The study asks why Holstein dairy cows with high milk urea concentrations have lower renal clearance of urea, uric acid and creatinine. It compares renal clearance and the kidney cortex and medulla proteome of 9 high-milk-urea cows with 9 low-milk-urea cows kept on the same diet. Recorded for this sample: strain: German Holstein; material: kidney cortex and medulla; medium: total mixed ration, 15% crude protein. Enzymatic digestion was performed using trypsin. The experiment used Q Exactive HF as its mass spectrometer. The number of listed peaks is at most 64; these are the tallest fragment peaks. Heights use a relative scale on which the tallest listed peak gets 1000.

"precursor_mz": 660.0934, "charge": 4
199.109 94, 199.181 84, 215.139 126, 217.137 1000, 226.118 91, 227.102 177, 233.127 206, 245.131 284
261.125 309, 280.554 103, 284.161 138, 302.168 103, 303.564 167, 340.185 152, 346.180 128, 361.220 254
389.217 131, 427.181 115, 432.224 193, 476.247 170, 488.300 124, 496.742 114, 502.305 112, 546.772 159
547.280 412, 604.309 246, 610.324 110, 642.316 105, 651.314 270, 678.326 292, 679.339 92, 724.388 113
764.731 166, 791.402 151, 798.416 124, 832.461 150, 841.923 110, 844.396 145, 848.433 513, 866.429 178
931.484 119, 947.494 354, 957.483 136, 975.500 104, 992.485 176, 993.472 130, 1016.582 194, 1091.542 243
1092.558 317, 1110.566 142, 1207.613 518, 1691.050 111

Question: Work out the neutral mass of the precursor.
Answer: It comes to 2636.344 Da, via (m/z − 1.00728) × 4.

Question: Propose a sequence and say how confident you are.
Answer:
#1 MLTPAFHYDILKPYVGIMADSVR (0.99)

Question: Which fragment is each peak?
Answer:
361.220 y3+
476.247 y4+
547.280 y5+
678.326 y6+
791.402 y7+
848.433 y8+
947.494 y9+
1110.566 y10+
1207.613 y11+
604.309 y11++
764.731 y20+++
798.416 y21+++
245.131 b2+
346.180 b3+
1092.558 y10-H2O+
546.772 y10-H2O++
217.137 a2+
199.109 internal TP
215.139 internal LT
233.127 internal PY-CO
261.125 internal PY
389.217 internal KPY
502.305 internal LKPY

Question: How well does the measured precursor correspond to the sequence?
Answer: The calculated m/z comes out at 660.0946, for an error of -1.9 ppm.

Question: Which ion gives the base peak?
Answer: Assignment for m/z 217.137: a2+, i.e. the first 2 residues (ML), charge 1+, minus CO.

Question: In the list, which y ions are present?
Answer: y3, y4, y5, y6, y7, y8, y9, y10, y11, y20 and y21.

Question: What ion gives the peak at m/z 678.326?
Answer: The identity of the m/z 678.326 peak is y6+: the last 6 residues (MADSVR), charge 1+.